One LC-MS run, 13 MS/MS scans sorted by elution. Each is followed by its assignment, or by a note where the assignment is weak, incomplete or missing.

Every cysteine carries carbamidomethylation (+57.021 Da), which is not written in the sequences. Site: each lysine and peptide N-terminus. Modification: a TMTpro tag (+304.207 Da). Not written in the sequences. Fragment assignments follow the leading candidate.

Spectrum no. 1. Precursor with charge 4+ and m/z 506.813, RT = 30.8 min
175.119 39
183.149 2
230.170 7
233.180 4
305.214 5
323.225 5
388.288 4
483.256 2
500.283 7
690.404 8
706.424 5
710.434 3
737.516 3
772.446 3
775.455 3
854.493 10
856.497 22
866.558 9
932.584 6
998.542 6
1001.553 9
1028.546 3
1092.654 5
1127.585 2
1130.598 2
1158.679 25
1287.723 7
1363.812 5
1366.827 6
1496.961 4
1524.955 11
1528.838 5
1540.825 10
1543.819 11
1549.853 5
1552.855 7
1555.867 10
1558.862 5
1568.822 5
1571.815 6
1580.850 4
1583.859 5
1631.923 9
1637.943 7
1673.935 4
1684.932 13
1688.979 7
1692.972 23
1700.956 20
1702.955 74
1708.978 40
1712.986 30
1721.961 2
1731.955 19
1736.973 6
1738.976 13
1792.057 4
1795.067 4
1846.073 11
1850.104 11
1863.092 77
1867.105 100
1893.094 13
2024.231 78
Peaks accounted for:
- y(1)+ +R, 175.119
- y(4)+ +PID, 500.283
- y(5)+ +K, 932.584
- y(7)+ +PE, 1158.679
- y(8)+ +E, 1287.723
- b(1)+ +K, 737.516
- b(2)+ +E, 866.558
- b(4)+ +PE, 1092.654
- b(5)+ +K, 1524.955
- b(8)+ +PID, 1850.104
- y(4)-NH3+, 483.256
- a(5)+, 1496.961
- precursor+, 2024.231
- intact tag, 305.214
Peptide call: KEPEKPIDR (very likely, 90%)
Matched intensity: 24% | Cleavages seen: 5 of 8 | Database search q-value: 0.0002

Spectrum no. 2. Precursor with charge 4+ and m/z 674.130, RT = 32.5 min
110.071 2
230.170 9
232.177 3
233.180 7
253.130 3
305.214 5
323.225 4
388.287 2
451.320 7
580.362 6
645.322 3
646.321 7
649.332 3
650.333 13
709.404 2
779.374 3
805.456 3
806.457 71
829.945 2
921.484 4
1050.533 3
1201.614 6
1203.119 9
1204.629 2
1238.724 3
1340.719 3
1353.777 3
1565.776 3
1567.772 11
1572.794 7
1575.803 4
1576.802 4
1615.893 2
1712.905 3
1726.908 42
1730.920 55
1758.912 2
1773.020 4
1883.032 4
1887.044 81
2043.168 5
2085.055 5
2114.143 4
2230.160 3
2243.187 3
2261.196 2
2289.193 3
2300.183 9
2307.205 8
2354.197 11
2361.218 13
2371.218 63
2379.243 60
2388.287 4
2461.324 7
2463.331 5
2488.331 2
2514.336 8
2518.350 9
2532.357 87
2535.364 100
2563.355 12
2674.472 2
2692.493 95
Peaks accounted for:
- y(1)+ +K, 451.320
- y(2)+ +E, 580.362
- y(3)+ +E, 709.404
- y(4)+ +P, 806.457
- y(5)+ +D, 921.484
- y(6)+ +K, 1353.777
- b(3)+ +TED, 650.333
- b(4)+ +E, 779.374
- b(6)+ +KE, 1340.719
- b(7)+ +K, 1773.020
- b(10)+ +DPE, 2114.143
- b(11)+ +E, 2243.187
- intact tag, 305.214
Peptide call: TEDEKEKDPEEK (very likely, 90%)
Matched intensity: 14% | Cleavages seen: 8 of 11 | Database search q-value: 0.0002

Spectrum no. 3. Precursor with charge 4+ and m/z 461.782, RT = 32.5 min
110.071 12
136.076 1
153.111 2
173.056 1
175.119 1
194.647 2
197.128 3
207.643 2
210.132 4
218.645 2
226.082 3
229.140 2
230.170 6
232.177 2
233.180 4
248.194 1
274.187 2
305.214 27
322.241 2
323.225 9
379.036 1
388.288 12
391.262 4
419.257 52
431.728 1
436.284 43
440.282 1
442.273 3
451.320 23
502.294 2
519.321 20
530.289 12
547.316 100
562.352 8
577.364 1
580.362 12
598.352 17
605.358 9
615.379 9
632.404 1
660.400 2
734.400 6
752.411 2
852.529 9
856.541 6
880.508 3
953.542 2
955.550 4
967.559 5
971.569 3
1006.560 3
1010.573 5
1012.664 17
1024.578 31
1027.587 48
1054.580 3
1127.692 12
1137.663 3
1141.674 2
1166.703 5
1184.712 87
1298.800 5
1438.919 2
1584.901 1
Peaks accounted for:
- y(1)+ +K, 451.320
- y(2)+ +E, 580.362
- y(3)+ +K, 1012.664
- y(4)+ +D, 1127.692
- y(5)+ +G, 1184.712
- b(1)+ +N, 419.257
- b(2)+ +Q, 547.316
- b(3)+ +I, 660.400
- y(2)-H2O+, 562.352
- y(5)-H2O+, 1166.703
- b(2)-NH3+, 530.289
- a(1)+, 391.262
- a(2)+, 519.321
- a(3)+, 632.404
- internal GD, 173.056
- internal GDK, 605.358
- internal GDKE, 734.400
- intact tag, 305.214
Peptide call: NQIGDKEK (near certain, 99%)
Matched intensity: 58% | Cleavages seen: 7 of 7 | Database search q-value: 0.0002

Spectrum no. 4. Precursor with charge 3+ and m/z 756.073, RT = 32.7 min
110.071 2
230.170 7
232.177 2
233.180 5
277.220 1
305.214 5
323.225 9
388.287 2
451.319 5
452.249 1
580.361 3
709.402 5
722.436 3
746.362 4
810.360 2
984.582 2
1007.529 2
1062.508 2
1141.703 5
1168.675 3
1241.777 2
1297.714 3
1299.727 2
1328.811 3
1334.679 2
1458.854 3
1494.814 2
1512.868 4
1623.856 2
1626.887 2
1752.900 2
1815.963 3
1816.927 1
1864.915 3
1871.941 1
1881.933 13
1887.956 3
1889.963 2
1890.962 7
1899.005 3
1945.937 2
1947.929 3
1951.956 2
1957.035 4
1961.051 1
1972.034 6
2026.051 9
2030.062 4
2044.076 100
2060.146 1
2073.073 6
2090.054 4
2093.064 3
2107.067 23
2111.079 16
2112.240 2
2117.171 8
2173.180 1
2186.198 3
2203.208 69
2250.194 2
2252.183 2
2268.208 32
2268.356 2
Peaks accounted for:
- y(1)+ +K, 451.319
- y(2)+ +E, 580.361
- y(3)+ +E, 709.402
- y(4)+ +K, 1141.703
- b(1)+ +M[+15.9949], 452.249
- b(4)+ +END, 810.360
- b(4)-CH4SO+, 746.362
- intact tag, 305.214
Peptide call: M[+15.9949]ENDESVKEEK (very likely, 90%)
Matched intensity: 7% | Cleavages seen: 6 of 10 | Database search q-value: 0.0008

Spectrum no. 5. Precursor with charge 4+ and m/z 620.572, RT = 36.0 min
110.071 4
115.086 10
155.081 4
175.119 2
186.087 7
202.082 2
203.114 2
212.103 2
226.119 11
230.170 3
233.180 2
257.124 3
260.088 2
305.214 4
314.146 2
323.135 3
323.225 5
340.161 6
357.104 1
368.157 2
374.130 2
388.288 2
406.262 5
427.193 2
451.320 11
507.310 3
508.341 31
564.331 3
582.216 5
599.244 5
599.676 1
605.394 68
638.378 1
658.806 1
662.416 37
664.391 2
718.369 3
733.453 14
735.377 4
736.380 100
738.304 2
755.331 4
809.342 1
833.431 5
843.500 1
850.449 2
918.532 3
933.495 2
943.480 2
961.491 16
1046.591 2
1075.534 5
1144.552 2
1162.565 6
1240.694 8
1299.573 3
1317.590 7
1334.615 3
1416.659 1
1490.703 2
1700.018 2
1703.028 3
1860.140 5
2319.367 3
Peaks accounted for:
- y(1)+ +K, 451.320
- y(2)+ +G, 508.341
- y(3)+ +P, 605.394
- y(4)+ +G, 662.416
- y(5)+ +A, 733.453
- y(7)+ +GQ, 918.532
- y(9)+ +GA, 1046.591
- b(1)+ +T, 406.262
- b(2)+ +T, 507.310
- b(3)+ +G, 564.331
- b(5)+ +GD, 736.380
- b(6)+ +P, 833.431
- b(7)+ +Q, 961.491
- b(8)+ +N, 1075.534
- b(9)+ +S, 1162.565
- b(11)+ +GD, 1334.615
- b(13)+ +VG, 1490.703
- b(5)-H2O+, 718.369
- b(7)-H2O+, 943.480
- b(9)-H2O+, 1144.552
- b(11)-NH3+, 1317.590
- b(12)-NH3+, 1416.659
- a(7)+, 933.495
- internal GP, 155.081
- internal GQ, 186.087
- internal NS, 202.082
- internal GPG, 212.103
- internal PQ, 226.119
- internal AGQ, 257.124
- internal SGD, 260.088
- internal GAGQ, 314.146
- internal PQN, 340.161
- internal NSGD, 374.130
- internal PQNS, 427.193
- internal PQNSGD, 599.244
- intact tag, 305.214
Peptide call: TTGGDPQNSGDVGAGQAGPGK (near certain, 99%)
Matched intensity: 82% | Cleavages seen: 17 of 20 | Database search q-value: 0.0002

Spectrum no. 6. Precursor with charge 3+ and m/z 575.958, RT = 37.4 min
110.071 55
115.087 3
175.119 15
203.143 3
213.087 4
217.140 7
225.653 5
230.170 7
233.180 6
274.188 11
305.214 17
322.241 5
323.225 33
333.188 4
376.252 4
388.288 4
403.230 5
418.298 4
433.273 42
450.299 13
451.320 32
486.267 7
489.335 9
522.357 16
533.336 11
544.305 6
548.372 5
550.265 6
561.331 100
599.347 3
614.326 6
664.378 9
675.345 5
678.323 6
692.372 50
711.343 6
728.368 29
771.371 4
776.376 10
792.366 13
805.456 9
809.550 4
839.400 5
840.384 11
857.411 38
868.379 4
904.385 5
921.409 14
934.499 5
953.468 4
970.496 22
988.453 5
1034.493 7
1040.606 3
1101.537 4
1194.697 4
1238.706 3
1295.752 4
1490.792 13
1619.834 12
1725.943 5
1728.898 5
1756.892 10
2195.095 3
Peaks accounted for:
- y(1)+ +R, 175.119
- y(2)+ +V, 274.188
- y(3)+ +E, 403.230
- y(4)+ +M[+15.9949], 550.265
- y(5)+ +Q, 678.323
- y(6)+ +N, 792.366
- y(7)+ +E, 921.409
- y(8)+ +L, 1034.493
- b(1)+ +Q, 433.273
- b(2)+ +Q, 561.331
- b(3)+ +M, 692.372
- b(4)+ +L, 805.456
- b(5)+ +E, 934.499
- y(4)-CH4SO+, 486.267
- y(5)-CH4SO+, 614.326
- y(6)-CH4SO+, 728.368
- y(7)-CH4SO+, 857.411
- y(7)-NH3+, 904.385
- y(8)-CH4SO+, 970.496
- y(9)-CH4SO+, 1101.537
- b(2)-NH3+, 544.305
- b(3)-NH3+, 675.345
- a(2)+, 533.336
- a(3)+, 664.378
- intact tag, 305.214
Peptide call: QQMLENQM[+15.9949]EVR (near certain, 99%)
Matched intensity: 57% | Cleavages seen: 10 of 10 | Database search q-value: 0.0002

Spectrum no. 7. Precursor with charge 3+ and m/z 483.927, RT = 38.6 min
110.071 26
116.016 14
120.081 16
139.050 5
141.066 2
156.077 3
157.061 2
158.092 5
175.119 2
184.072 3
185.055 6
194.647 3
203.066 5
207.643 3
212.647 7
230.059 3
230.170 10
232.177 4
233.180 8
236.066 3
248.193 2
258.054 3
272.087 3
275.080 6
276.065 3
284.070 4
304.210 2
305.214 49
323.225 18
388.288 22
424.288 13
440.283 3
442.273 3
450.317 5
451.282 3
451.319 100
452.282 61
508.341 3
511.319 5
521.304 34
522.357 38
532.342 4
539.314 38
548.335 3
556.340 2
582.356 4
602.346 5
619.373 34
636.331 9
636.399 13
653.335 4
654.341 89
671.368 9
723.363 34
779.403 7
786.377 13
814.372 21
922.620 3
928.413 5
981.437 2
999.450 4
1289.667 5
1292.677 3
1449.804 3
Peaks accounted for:
- y(1)+ +K, 451.319
- y(2)+ +A, 522.357
- y(3)+ +N, 636.399
- b(1)+ +F, 452.282
- b(2)+ +S, 539.314
- b(3)+ +D, 654.341
- b(4)+ +C, 814.372
- b(5)+ +N, 928.413
- b(6)+ +A, 999.450
- y(3)-NH3+, 619.373
- y(4)-NH3+, 779.403
- b(2)-H2O+, 521.304
- b(3)-H2O+, 636.331
- b(6)-H2O+, 981.437
- a(1)+, 424.288
- a(2)+, 511.319
- a(4)+, 786.377
- internal SD-H2O, 185.055
- internal SD, 203.066
- internal CN, 275.080
- internal DC, 276.065
- imm(F), 120.081
- intact tag, 305.214
Peptide call: FSDCNAK (near certain, 99%)
Matched intensity: 70% | Cleavages seen: 6 of 6 | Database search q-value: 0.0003

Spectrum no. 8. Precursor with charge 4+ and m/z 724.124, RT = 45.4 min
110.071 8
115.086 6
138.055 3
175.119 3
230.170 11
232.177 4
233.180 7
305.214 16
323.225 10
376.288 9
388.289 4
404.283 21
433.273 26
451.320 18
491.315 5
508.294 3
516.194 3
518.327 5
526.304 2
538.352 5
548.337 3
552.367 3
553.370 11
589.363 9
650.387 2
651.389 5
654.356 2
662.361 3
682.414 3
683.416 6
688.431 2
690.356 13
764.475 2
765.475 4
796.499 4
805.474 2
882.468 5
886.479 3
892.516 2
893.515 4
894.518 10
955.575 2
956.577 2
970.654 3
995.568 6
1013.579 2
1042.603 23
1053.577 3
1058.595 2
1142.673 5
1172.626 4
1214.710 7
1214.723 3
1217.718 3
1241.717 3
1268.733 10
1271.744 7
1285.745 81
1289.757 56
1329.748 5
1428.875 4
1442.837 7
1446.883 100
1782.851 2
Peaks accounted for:
- y(1)+ +K, 451.320
- y(2)+ +S, 538.352
- y(3)+ +K, 970.654
- y(5)+ +ED, 1214.723
- y(6)+ +D, 1329.748
- y(7)+ +I, 1442.837
- b(1)+ +Q, 433.273
- b(3)+ +PC, 690.356
- a(3)+, 662.361
- intact tag, 305.214
Peptide call: QPCPSESDM[+15.9949]VIDEDKSK (very likely, 90%)
Matched intensity: 16% | Cleavages seen: 8 of 16 | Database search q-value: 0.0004

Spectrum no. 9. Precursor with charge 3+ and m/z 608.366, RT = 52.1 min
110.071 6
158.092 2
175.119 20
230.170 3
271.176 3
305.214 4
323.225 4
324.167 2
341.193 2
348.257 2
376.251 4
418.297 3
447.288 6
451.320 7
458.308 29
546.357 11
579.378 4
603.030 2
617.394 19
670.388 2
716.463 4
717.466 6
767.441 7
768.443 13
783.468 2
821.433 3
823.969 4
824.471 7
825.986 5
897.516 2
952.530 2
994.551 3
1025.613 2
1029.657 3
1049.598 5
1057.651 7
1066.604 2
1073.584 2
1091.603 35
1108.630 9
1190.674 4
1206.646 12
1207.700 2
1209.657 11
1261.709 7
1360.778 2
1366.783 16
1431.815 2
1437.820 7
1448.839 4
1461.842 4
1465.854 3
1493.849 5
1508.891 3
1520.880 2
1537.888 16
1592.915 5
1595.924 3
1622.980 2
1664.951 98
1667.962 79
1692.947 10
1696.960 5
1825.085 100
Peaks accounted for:
- y(1)+ +R, 175.119
- y(4)+ +AVL, 458.308
- y(6)+ +PD, 670.388
- y(7)+ +P, 767.441
- b(1)+ +A, 376.251
- b(2)+ +A, 447.288
- b(3)+ +V, 546.357
- b(4)+ +A, 617.394
- b(5)+ +V, 716.463
- b(13)++, 768.443
- y(1)-NH3+, 158.092
- y(2)-NH3+, 271.176
- a(1)+, 348.257
- intact tag, 305.214
Peptide call: AAVAVPSRPPDAVLR (near certain, 99%)
Matched intensity: 19% | Cleavages seen: 10 of 14 | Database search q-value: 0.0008

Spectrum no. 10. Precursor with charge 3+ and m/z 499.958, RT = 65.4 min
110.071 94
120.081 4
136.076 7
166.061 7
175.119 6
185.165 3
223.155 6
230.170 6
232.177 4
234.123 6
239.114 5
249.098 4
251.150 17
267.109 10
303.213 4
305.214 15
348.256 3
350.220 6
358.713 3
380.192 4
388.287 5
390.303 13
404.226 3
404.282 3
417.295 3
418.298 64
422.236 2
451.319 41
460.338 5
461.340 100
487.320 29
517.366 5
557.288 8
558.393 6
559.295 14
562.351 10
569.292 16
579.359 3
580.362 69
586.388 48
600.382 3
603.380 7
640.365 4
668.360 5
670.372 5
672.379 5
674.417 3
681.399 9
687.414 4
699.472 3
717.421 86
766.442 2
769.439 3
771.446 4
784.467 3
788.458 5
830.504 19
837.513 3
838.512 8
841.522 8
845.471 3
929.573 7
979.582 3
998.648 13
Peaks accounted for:
- y(1)+ +R, 175.119
- y(6)+, 766.442
- b(1)+ +I, 418.298
- b(3)+ +QG, 603.380
- a(1)+, 390.303
- imm(Y), 136.076
- intact tag, 305.214
Peptide call: IQGEYTLTLR (toss-up, 50%); or none of these (toss-up, 50%)

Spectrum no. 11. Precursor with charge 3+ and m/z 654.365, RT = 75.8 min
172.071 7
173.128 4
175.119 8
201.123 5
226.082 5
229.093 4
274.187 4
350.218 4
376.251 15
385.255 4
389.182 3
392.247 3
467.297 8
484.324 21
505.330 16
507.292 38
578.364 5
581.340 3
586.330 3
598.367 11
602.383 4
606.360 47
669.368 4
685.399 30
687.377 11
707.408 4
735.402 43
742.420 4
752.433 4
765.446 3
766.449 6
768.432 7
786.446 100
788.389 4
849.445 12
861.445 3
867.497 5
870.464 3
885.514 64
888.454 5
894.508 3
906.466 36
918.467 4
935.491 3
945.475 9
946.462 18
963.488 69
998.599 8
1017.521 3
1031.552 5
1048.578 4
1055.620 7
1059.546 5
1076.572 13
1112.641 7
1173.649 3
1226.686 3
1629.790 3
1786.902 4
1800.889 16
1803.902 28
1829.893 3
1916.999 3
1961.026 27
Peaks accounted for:
- y(2)+ +RV, 274.187
- y(4)+ +PL, 484.324
- y(5)+ +N, 598.367
- y(6)+ +S, 685.399
- y(7)+ +T, 786.446
- y(8)+ +V, 885.514
- y(9)+ +L, 998.599
- y(10)+ +G, 1055.620
- y(11)+ +G, 1112.641
- y(12)+ +N, 1226.686
- b(1)+ +A, 376.251
- b(2)+ +M, 507.292
- b(3)+ +V, 606.360
- b(4)+ +E, 735.402
- b(5)+ +N, 849.445
- b(6)+ +G, 906.466
- b(7)+ +G, 963.488
- b(8)+ +L, 1076.572
- y(4)-NH3+, 467.297
- y(5)-NH3+, 581.340
- y(7)-H2O+, 768.432
- y(8)-H2O+, 867.497
- y(13)-H2O++, 669.368
- b(6)-H2O+, 888.454
- b(7)-H2O+, 945.475
- b(7)-NH3+, 946.462
- b(8)-NH3+, 1059.546
- a(3)+, 578.364
- a(4)+, 707.408
- a(7)+, 935.491
- a(8)+, 1048.578
- internal NG, 172.071
- internal VT-CO, 173.128
- internal VT, 201.123
- internal NGG, 229.093
Peptide call: AMVENGGLVTSNPLRV (near certain, 99%)
Matched intensity: 77% | Cleavages seen: 13 of 15 | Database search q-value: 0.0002

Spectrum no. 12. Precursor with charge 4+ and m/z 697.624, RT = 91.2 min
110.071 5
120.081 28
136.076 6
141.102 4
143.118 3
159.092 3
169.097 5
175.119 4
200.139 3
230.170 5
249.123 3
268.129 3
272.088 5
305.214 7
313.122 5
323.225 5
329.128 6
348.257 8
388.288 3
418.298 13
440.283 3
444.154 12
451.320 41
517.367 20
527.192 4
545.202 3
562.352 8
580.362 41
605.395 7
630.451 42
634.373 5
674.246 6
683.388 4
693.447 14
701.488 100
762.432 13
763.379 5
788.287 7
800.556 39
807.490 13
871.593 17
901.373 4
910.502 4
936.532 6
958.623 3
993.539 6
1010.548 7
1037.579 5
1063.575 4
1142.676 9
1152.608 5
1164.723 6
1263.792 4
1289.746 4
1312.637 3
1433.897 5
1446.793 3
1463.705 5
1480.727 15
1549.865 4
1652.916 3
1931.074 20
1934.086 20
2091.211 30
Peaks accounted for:
- y(1)+ +K, 451.320
- y(2)+ +E, 580.362
- y(3)+ +L, 693.447
- y(4)+ +N, 807.490
- y(5)+ +E, 936.532
- y(6)+ +T, 1037.579
- y(7)+ +D, 1152.608
- y(8)+ +C, 1312.637
- y(10)+ +PA, 1480.727
- b(1)+ +L, 418.298
- b(2)+ +V, 517.367
- b(3)+ +L, 630.451
- b(4)+ +A, 701.488
- b(5)+ +V, 800.556
- b(6)+ +A, 871.593
- b(7)+ +S, 958.623
- y(2)-H2O+, 562.352
- y(10)-NH3+, 1463.705
- b(9)-H2O+, 1142.676
- b(10)-H2O+, 1289.746
- internal PA-CO, 141.102
- internal PA, 169.097
- internal PAC, 329.128
- internal PACD, 444.154
- internal PACDT, 545.202
- internal PACDTE, 674.246
- imm(F), 120.081
- intact tag, 305.214
Peptide call: LVLAVASDSFPACDTENLEK (near certain, 99%)
Matched intensity: 67% | Cleavages seen: 16 of 19 | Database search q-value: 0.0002

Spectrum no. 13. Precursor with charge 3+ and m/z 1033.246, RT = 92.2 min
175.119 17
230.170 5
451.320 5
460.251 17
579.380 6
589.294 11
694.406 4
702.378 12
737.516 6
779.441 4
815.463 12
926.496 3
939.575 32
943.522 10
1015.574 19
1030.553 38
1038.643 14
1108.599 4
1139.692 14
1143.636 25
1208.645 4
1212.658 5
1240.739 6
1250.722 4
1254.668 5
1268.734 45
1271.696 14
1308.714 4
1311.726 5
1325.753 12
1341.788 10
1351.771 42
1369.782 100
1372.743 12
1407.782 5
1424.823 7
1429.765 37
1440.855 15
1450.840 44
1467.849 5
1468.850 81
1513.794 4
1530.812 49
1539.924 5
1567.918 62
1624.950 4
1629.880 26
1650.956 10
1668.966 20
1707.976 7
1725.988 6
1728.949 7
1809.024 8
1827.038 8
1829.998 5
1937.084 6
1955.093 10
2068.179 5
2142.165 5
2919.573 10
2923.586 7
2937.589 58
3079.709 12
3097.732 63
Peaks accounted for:
- y(1)+ +R, 175.119
- y(4)+ +GLD, 460.251
- y(5)+ +E, 589.294
- y(6)+ +I, 702.378
- y(7)+ +L, 815.463
- y(8)+ +Q, 943.522
- y(9)+ +S, 1030.553
- y(10)+ +L, 1143.636
- y(11)+ +Q, 1271.696
- y(12)+ +T, 1372.743
- y(13)+ +G, 1429.765
- y(14)+ +T, 1530.812
- y(15)+ +V, 1629.880
- y(16)+ +V, 1728.949
- y(17)+ +T, 1829.998
- b(1)+ +K, 737.516
- b(3)+ +SD, 939.575
- b(4)+ +V, 1038.643
- b(5)+ +T, 1139.692
- b(6)+ +E, 1268.734
- b(7)+ +T, 1369.782
- b(8)+ +V, 1468.850
- b(9)+ +V, 1567.918
- b(10)+ +T, 1668.966
- b(11)+ +G, 1725.988
- b(12)+ +T, 1827.038
- b(13)+ +Q, 1955.093
- b(14)+ +L, 2068.179
- y(8)-NH3+, 926.496
- y(11)-NH3+, 1254.668
- y(14)-NH3+, 1513.794
- b(6)-H2O+, 1250.722
- b(7)-H2O+, 1351.771
- b(8)-H2O+, 1450.840
- b(10)-H2O+, 1650.956
- b(11)-H2O+, 1707.976
- b(12)-H2O+, 1809.024
- b(13)-H2O+, 1937.084
- a(6)+, 1240.739
- a(7)+, 1341.788
- a(8)+, 1440.855
- a(9)+, 1539.924
- precursor+, 3097.732
Peptide call: KSDVTETVVTGTQLSQLIEGLDR (near certain, 99%)
Matched intensity: 83% | Cleavages seen: 19 of 22 | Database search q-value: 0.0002

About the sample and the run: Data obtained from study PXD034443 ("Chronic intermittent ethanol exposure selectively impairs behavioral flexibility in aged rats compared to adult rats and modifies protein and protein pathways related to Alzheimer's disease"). The analysed material came from Rattus norvegicus. The protease used was trypsin. The instrument was Q Exactive HF.